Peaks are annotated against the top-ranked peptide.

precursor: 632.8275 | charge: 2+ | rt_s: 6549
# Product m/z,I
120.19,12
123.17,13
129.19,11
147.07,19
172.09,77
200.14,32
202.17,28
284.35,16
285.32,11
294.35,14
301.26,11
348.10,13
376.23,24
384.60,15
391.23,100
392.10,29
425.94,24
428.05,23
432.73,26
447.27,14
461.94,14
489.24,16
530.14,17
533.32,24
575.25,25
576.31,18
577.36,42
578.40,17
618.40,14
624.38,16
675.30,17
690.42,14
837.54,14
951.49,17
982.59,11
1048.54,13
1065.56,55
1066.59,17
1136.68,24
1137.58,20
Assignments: 147.07 (y1 +K), 391.23 (y3 +PF), 577.36 (y4 +W), 690.42 (y5 +L), 837.54 (y6 +F), 951.49 (y7 +N), 1065.56 (y8 +N), 533.32 (y8++), 1136.68 (y9 +A), 200.14 (b2 +[+57.0215]-AA), 428.05 (b4 +NN), 575.25 (b5 +F), 1048.54 (y8-NH3), 172.09 (a2), 129.19 (b1 or y1-H2O), 120.19 (imm F), 392.10 (y3 13C), 578.40 (y4 13C), 1066.59 (y8 13C), 1137.58 (y9 13C)
Matches:
- [+57.0215]-AANNFLWPFK: 75%
Measured neutral mass: 1263.640 Da

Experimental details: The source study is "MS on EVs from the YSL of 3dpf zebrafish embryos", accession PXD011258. The sample analysed here came from Danio rerio. Sample conditions: material: extracellular vesicles. The digesting enzyme was trypsin. MS instrument: LTQ Orbitrap | fragmentation: HCD. Fragment tolerance: 0.5 m/z.